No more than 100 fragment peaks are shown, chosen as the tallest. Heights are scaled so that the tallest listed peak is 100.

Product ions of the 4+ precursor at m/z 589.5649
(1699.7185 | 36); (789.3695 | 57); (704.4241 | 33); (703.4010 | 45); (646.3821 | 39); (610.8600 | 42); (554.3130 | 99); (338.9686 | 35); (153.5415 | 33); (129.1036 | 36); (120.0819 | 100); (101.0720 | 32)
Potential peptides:
1) SEKSDELFQALGTFVETLKGR - 0.90
Elemental formula: C104H167N27O35
Theoretical neutral mass: 2354.2118 Da
Mass error: +7.9 ppm
Share of listed intensity explained: 71%
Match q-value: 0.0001
Source protein: Glutamate/leucine/phenylalanine/valine dehydrogenase signature (DEACI_0616, A0A8S0X3C6)
Location: 97-117
Taxon: Acididesulfobacillus acetoxydans
Neutral mass: 2354.230 Da
Residues the ladder does not order: S1-L7, F8-Q9, G12-V15, E16-R21
Fragment ions:
101.0720: immonium Q
120.0819: immonium F
554.3130: y_10++
610.8600: y_11++
646.3821: y_12++
703.4010: y_6
789.3695: b_7

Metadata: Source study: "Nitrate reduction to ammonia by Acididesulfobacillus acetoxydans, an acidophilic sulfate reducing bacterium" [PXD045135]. The sample was sourced from Acididesulfobacillus acetoxydans. Experimental condition: strain: DSM 29876; material: cells; medium: anoxic basal medium with glycerol and yeast extract; time: mid-exponential phase; treatment: nitrate as electron acceptor (20 mM nitrate). The proteins underwent trypsin digestion. The fragmentation method was HCD, and the measurements were made on Orbitrap Exploris 480.